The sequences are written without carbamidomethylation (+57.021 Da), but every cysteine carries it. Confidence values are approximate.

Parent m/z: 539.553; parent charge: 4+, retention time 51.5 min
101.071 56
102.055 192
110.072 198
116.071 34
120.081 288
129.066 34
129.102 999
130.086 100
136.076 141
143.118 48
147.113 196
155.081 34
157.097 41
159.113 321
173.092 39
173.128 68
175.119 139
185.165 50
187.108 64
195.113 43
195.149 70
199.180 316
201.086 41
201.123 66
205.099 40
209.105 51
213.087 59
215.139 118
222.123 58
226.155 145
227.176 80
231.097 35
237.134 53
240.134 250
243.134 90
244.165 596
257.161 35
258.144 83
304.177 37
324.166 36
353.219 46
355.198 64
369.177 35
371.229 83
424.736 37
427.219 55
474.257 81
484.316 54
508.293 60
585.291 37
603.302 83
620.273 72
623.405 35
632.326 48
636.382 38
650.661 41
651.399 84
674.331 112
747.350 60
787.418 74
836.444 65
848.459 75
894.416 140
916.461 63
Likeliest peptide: LLEKIEEKQKELAETEPK
Probability: 0.99
Mods: none | Formula: C95H163N23O33 | Bonds covered: 10 of 17 | From protein: Structural maintenance of chromosomes protein 3 (SMC3, Q9UQE7) | Organism: Homo sapiens | Stretches of unproven order: E3-K4, I5-K10
Marked peaks:
147.11,y1 +K
244.17,y2 +P
187.11,y3 2+ +E
474.26,y4 +T
603.30,y5 +E
674.33,y6 +A
787.42,y7 +L
916.46,y8 +E
836.44,y14 2+
227.18,b2 +LL
484.32,b4 +EK
129.10,y1-H2O
130.09,y1-NH3
226.16,y2-H2O
355.20,y3-H2O
585.29,y5-H2O
199.18,a2
353.22,internal LEK-H2O
371.23,internal LEK
101.07,immonium Q
102.06,immonium E

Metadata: The sample is from Homo sapiens. Peptides were produced with trypsin as the protease. Fragmentation was carried out by HCD.